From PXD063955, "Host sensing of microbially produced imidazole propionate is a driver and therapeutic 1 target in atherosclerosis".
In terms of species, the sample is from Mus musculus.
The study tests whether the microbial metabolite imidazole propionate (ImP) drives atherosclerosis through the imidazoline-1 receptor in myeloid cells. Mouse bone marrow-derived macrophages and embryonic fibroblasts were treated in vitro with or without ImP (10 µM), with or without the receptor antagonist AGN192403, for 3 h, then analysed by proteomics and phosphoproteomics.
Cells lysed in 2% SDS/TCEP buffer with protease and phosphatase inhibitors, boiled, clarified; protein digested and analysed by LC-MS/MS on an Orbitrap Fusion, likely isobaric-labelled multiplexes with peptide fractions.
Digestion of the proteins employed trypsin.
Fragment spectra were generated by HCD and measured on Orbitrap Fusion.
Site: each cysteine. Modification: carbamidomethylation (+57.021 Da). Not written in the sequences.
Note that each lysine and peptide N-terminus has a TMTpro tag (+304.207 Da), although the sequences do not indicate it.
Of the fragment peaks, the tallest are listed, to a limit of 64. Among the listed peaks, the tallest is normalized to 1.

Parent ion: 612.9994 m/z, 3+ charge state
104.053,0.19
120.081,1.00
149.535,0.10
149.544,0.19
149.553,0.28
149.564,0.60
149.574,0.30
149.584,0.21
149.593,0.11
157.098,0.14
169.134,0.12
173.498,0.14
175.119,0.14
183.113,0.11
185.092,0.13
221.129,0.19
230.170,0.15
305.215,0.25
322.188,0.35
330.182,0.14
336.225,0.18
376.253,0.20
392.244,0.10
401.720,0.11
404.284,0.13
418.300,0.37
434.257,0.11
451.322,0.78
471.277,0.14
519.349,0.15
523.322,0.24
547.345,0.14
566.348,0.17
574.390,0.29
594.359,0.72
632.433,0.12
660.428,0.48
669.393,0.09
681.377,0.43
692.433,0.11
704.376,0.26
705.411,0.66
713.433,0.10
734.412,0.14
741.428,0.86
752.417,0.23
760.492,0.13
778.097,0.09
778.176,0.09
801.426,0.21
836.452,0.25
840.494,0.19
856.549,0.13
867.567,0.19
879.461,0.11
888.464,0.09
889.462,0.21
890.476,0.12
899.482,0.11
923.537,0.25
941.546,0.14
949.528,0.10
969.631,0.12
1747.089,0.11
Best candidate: LTADMISPPLGDFR - very strong
Precursor error: -0.7 ppm | Matched intensity: 27% | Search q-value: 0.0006 | Protein match: Cdc42 effector protein 1 (Cdc42ep1, Q91W92) | Position in protein: 33-46 | Species: Mus musculus
Ion assignments: y1 175.119, y2 322.188, y6 704.376, y7 801.426, y8 888.464, b1 418.300, b2 519.349, b4 705.411, b5 836.452, b6 949.528, immonium M 104.053, immonium F 120.081, cleaved tag 305.215